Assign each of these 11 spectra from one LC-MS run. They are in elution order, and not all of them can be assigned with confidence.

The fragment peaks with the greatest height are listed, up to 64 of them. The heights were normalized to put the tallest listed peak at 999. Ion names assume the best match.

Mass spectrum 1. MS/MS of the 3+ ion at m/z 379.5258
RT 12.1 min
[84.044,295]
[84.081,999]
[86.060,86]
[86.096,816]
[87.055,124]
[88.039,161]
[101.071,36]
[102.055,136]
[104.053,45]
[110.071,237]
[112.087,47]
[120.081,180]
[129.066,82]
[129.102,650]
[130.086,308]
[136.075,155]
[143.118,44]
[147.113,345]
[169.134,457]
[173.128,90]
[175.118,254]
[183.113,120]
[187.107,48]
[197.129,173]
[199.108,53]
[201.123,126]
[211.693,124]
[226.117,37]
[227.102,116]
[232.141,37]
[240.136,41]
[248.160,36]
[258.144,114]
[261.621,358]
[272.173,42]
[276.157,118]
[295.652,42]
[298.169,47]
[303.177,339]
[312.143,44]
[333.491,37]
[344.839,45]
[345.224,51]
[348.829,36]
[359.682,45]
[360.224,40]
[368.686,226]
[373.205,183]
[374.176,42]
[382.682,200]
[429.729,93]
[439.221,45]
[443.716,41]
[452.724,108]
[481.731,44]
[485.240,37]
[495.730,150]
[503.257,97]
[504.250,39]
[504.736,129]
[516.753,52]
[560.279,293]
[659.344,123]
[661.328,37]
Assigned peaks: -
Sequence: unassigned

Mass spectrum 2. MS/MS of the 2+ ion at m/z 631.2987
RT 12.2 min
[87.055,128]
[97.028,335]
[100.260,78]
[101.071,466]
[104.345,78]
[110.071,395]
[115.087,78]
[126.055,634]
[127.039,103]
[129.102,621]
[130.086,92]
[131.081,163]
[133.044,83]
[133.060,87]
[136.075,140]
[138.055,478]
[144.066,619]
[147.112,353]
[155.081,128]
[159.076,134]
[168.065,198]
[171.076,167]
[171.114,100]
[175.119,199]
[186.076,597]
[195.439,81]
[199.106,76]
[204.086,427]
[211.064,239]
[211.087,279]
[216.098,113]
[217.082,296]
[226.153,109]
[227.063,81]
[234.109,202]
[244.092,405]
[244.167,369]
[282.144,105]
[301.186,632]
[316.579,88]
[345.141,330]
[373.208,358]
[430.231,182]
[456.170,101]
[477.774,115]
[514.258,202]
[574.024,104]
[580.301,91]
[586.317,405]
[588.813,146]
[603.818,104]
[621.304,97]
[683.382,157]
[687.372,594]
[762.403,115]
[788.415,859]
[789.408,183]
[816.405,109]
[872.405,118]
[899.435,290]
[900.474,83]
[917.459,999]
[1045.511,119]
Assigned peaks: 147.112: y1, 244.167: y2, 301.186: y3, 430.231: y4, 586.317: y6, 687.372: y7, 788.415: y8, 917.459: y9, 1045.511: y10, 217.082: b2, 345.141: b3, 129.102: y1-H2O, 130.086: y1-NH3, 226.153: y2-H2O, 899.435: y9-H2O, 514.258: y10-H2O++, 456.170: b4-H2O, 101.071: imm Q
Sequence: TDQETTGVEGPK
Probability: 0.99

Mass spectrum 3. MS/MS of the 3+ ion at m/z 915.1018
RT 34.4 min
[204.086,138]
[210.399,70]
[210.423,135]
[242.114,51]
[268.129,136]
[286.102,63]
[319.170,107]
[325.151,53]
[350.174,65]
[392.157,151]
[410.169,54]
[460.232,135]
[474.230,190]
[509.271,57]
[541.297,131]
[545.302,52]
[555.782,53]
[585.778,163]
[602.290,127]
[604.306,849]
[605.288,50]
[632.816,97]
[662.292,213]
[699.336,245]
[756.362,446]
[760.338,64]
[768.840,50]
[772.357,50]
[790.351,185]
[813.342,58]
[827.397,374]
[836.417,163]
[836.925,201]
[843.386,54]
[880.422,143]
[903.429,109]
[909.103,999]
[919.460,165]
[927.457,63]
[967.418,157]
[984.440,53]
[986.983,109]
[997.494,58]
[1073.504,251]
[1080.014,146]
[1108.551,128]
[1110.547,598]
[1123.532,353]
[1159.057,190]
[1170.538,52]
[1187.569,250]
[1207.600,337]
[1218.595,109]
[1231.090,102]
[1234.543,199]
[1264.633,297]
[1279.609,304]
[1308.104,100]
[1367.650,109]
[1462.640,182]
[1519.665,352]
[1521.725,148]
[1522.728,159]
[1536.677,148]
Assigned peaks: 319.170: y3, 602.290: y6, 699.336: y7, 350.174: y7++, 756.362: y8, 827.397: y9, 997.494: y11, 1110.547: y12, 555.782: y12++, 1207.600: y13, 604.306: y13++, 1264.633: y14, 632.816: y14++, 880.422: y19++, 986.983: y21++, 1080.014: y23++, 1123.532: y24++, 1159.057: y25++, 1187.569: y26++, 1231.090: y27++, 1279.609: y28++, 1308.104: y29++, 984.440: b11, 1536.677: b17, 768.840: b17++, 410.169: b5-NH3, 967.418: b11-NH3, 1234.543: b14-NH3, 1462.640: b16-NH3, 1519.665: b17-NH3, 760.338: b17-NH3++, 909.103: prec-H2O+++, 242.114: int(GPS), 268.129: int(GPP[Oxidation]), 325.151: int(GPP[Oxidation]G), 509.271: int(PP[Oxidation]GLAG)
Sequence: QGPSGASGERGPP[Oxidation]GPMGPP[Oxidation]GLAGPPGESGR
Probability: 0.70

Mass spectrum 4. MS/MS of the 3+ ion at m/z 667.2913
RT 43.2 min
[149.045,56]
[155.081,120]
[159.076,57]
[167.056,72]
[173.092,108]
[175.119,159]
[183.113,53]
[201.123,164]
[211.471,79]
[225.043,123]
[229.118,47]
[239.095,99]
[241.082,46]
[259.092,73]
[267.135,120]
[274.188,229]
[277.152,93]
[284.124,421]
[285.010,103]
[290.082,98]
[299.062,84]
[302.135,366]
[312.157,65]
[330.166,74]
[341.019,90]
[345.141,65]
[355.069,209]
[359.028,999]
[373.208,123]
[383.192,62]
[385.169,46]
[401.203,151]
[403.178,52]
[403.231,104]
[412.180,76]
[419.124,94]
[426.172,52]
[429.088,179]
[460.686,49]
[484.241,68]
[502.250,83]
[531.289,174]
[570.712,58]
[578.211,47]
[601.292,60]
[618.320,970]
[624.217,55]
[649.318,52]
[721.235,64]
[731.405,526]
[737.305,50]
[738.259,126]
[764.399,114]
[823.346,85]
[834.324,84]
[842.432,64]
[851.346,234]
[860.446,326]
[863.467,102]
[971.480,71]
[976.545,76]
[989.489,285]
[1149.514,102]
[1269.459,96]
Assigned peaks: 175.119: y1, 274.188: y2, 403.231: y3, 531.289: y4, 618.320: y5, 731.405: y6, 860.446: y7, 989.489: y8, 1149.514: y9, 624.217: b5, 738.259: b7, 851.346: b8, 426.172: b8++, 570.712: b10++, 1269.459: b11, 601.292: y5-NH3, 842.432: y7-H2O, 971.480: y8-H2O, 721.235: b7-NH3, 834.324: b8-NH3, 823.346: a8, 183.113: int(IS-H2O), 201.123: int(IS), 229.118: int(EV), 241.082: int(EE-H2O), 259.092: int(EE), 290.082: int(C[Carbamidomethyl]E), 312.157: int(EIS-H2O), 330.166: int(EIS), 345.141: int(SQE), 419.124: int(C[Carbamidomethyl]EE)
Sequence: NPC[Carbamidomethyl]HN[Deamidated]GGLC[Carbamidomethyl]EEISQEVR
Probability: 0.90
Alternative assignments: N[Deamidated]PC[Carbamidomethyl]HNGGLC[Carbamidomethyl]EEISQEVR, probability 0.05
Positional isomers that this scan does not fully resolve.

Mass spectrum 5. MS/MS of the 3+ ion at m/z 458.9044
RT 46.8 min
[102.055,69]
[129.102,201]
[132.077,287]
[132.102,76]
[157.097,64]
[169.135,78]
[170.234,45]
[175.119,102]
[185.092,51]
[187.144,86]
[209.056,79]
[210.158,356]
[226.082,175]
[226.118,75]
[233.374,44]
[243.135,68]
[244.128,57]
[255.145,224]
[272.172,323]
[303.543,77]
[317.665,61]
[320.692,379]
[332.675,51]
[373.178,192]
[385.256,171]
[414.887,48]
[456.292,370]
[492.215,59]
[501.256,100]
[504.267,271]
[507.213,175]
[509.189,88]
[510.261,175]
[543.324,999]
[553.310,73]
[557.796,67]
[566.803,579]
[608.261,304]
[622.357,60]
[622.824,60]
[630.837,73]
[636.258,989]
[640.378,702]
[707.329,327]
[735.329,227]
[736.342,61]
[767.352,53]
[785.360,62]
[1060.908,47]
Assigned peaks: 175.119: y1, 272.172: y2, 385.256: y3, 456.292: y4, 543.324: y5, 640.378: y6, 320.692: y6++, 510.261: y9++, 566.803: y10++, 630.837: y11++, 507.213: b4, 636.258: b5, 735.329: b6, 255.145: y2-NH3, 501.256: y9-H2O++, 557.796: y10-H2O++, 226.082: b2-NH3, 608.261: a5, 707.329: a6, 157.097: int(PS-CO), 185.092: int(PS), 102.055: imm E
Sequence: NQLEEVPSALPR with a sodium ion in place of a proton (+21.982 Da); the site is not settled
Probability: 0.90

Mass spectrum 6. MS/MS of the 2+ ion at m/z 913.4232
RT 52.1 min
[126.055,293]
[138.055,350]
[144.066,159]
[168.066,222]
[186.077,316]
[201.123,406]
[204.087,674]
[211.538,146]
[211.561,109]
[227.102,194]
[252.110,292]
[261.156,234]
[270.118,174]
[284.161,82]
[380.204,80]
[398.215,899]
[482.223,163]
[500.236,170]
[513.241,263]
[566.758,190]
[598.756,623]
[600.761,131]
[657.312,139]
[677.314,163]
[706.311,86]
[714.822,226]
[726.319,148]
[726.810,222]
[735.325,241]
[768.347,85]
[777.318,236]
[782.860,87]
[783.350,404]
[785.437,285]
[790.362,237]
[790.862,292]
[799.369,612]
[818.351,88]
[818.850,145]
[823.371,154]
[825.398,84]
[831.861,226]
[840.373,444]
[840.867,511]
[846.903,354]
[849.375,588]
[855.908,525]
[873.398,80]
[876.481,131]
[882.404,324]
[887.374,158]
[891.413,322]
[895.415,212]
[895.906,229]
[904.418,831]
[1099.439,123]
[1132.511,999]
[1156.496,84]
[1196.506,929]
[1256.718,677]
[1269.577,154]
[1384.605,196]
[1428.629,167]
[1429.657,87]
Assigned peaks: -
Sequence: unassigned

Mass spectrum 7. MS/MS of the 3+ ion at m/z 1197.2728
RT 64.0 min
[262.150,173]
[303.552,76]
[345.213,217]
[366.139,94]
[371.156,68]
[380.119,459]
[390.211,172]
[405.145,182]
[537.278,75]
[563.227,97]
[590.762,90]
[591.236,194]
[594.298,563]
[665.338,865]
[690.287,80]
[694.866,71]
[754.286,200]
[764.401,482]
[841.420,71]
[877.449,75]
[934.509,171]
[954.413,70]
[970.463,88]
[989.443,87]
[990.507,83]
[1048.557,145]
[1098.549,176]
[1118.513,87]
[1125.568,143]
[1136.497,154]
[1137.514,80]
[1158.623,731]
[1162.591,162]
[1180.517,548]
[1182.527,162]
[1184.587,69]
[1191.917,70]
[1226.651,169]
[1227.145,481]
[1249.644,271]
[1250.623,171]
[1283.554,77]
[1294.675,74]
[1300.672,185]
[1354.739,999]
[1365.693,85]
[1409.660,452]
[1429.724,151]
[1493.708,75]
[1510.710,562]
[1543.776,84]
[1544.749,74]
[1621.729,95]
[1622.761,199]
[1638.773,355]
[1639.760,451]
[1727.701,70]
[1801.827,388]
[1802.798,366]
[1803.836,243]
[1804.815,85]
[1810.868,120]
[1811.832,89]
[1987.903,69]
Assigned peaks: 345.213: y3, 877.449: y8, 990.507: y9, 1158.623: y11, 1354.739: y13, 1226.651: y22++, 1543.776: y27++, 989.443: b9, 1136.497: b10, 1804.815: b15, 1118.513: b10-H2O, 1227.145: y22++ M+1
Sequence: ITEGTTQEEFPWKEQTAEKPVPALSSTAWTPK with an M+2 precursor
Probability: 0.70
Alternative assignments: ITEGTTQEEFPWKEQ[Deamidated]TAEKPVPALSSTAWTPK with an M+1 precursor, probability 0.20
The extra dalton could be deamidation or an isotope peak.

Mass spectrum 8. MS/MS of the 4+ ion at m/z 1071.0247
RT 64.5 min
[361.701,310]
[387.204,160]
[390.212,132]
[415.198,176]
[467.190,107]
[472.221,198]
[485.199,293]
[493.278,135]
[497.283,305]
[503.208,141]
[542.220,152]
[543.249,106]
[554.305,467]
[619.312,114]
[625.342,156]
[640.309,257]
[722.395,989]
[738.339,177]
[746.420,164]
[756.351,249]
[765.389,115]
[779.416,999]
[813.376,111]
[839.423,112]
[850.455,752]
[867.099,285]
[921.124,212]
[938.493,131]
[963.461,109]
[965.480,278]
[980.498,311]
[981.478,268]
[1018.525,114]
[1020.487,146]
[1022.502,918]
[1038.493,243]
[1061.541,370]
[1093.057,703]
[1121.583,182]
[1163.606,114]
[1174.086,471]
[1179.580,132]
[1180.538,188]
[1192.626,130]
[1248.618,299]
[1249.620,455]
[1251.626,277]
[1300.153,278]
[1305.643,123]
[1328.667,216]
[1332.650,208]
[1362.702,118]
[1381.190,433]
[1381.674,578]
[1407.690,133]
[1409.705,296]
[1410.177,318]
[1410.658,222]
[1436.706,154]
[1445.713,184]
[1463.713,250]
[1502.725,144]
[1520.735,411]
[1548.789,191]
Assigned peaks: -
Sequence: unknown

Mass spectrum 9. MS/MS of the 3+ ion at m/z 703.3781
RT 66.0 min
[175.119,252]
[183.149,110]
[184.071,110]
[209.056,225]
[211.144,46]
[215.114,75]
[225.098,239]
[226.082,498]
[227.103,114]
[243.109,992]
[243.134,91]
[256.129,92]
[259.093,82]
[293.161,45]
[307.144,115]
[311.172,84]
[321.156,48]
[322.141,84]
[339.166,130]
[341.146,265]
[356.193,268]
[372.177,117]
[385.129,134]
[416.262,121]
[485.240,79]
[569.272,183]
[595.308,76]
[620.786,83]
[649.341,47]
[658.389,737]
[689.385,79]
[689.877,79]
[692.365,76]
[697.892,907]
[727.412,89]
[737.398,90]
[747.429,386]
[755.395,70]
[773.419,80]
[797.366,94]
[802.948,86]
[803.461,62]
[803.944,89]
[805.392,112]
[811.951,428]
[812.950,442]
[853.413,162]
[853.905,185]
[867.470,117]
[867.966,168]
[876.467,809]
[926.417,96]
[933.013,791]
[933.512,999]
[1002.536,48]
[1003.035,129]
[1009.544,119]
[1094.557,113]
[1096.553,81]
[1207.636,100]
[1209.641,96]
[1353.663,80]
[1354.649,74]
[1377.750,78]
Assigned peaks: 175.119: y1, 747.429: y13++, 811.951: y14++, 876.467: y15++, 933.013: y16++, 243.109: b3, 356.193: b4, 485.240: b5, 802.948: y14-H2O++, 867.470: y15-H2O++, 867.966: y15-NH3++, 1009.544: y18-H2O++, 225.098: b3-H2O, 226.082: b3-NH3, 339.166: b4-NH3, 215.114: a3, 227.103: int(EP), 243.134: int(LE), 259.093: int(EE), 372.177: int(LEE), 933.512: y16++ M+1
Sequence: AGNLEEPSDQEPRLLLAVR with an M+1 precursor
Probability: 0.90

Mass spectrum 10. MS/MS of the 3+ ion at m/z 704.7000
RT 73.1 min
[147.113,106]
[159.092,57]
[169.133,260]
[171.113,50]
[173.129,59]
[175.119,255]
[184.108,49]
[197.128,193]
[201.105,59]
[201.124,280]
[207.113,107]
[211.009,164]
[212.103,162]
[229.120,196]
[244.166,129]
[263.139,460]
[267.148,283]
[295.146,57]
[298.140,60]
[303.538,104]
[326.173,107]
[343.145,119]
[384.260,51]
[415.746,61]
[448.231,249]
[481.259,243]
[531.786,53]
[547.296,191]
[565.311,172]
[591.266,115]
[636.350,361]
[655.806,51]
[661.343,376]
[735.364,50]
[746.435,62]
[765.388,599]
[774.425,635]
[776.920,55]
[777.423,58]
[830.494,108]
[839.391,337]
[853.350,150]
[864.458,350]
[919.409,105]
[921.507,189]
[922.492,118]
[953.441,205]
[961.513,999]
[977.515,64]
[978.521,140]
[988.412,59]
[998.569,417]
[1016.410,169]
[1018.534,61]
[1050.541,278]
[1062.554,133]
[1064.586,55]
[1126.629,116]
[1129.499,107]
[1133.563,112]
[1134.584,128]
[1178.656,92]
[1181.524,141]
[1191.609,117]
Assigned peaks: 175.119: y1, 565.311: y4, 636.350: y5, 765.388: y6, 864.458: y7, 961.513: y8, 481.259: y8++, 1062.554: y9, 531.786: y9++, 1191.609: y10, 212.103: b2, 448.231: b4, 547.296: b5, 661.343: b6, 774.425: b7, 921.507: b8, 1050.541: b9, 977.515: y17-H2O++, 1133.563: b10-H2O, 184.108: a2, 746.435: a7, 169.133: int(PV-CO), 171.113: int(AV), 197.128: int(PV), 201.124: int(VE-CO), 229.120: int(VE), 263.139: int(YV), 326.173: int(PVE)
Sequence: [Delta:H(2)C(2)]-NAVHVNLFETPVEAQYVR
Probability: 0.85

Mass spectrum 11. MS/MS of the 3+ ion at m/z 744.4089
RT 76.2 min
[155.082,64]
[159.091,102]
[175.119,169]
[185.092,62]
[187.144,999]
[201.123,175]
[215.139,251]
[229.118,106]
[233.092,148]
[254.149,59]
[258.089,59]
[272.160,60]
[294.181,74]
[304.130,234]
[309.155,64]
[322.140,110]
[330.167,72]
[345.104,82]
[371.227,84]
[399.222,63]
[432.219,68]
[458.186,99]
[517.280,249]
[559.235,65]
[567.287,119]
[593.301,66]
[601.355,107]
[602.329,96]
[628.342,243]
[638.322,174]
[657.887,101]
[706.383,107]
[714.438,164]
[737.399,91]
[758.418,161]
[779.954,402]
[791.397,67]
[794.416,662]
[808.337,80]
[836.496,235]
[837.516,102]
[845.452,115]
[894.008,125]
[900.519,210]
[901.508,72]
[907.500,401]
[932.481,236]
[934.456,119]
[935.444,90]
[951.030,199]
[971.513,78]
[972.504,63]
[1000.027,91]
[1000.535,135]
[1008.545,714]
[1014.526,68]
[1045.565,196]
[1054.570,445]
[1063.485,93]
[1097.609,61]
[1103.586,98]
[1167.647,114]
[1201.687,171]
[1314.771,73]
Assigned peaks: 175.119: y1, 309.155: b4, 932.481: b9, 737.399: b14++, 1054.570: y10-NH3, 1167.647: y11-NH3
Sequence: GGPPPERQINLSNIRAGNLAR with an M+1 precursor
Probability: 0.35
Alternative assignments: ISAVPANAFDSTPNLKGIFLR, probability 0.10

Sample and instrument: This one is from Homo sapiens. Conditions of this sample: material: aortic valve leaflet; extract: 4 M guanidine hydrochloride extract (core matrisome), deglycosylated. Enzymatic digestion was performed using trypsin. Fragmentation: HCD; instrument: Q Exactive HF.